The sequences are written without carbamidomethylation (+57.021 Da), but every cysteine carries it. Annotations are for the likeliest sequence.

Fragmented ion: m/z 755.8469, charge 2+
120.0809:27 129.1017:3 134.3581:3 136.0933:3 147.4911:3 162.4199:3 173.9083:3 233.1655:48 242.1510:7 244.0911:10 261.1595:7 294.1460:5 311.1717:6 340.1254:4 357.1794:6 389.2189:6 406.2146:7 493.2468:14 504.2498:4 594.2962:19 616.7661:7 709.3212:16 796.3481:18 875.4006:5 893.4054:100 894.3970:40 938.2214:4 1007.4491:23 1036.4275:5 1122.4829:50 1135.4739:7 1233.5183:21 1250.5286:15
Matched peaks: immonium F = 120.0809; y(1)-H2O = 129.1017; a(2) = 233.1655; int. LQ = 242.1510; b(2) = 261.1595; int. LQD = 357.1794; b(3) = 389.2189; y(3) = 406.2146; y(4) = 493.2468; b(4) = 504.2498; y(5) = 594.2962; y(11)-H2O^2 = 616.7661; y(6) = 709.3212; y(7) = 796.3481; y(8)-H2O = 875.4006; y(8) = 893.4054; y(9) = 1007.4491; y(10) = 1122.4829; y(11)-NH3 = 1233.5183; y(11) = 1250.5286
Potential peptides:
#1 FLQDNPSDTSCVK | 99%
Modified residues: only the fixed ones
Formula: C63H99N17O24S
Mass error: +1.5 ppm
Explained intensity: 81%
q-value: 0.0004
Protein match: NPC intracellular cholesterol transporter 1 isoform X1 (LOC113497190, A0A7E5VWB4)
Protein positions: 1033-1045
Protein's organism: Trichoplusia ni
Peptide ends: one end was not made by the enzyme
Stretches of unproven order: F1-L2, C11-K13

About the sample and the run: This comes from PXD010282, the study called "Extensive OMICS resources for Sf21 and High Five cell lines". The study's record names Spodoptera frugiperda and Trichoplusia ni. Conditions of this sample: strain: High Five; material: cells; extract: tryptic peptides, high pH reversed-phase prefractionated; method: MaxQuant Andromeda peak list, HCD FTMS. Proteins were cut into peptides with trypsin. Where isotope peaks gave a fragment's charge, it was converted to its singly charged m/z.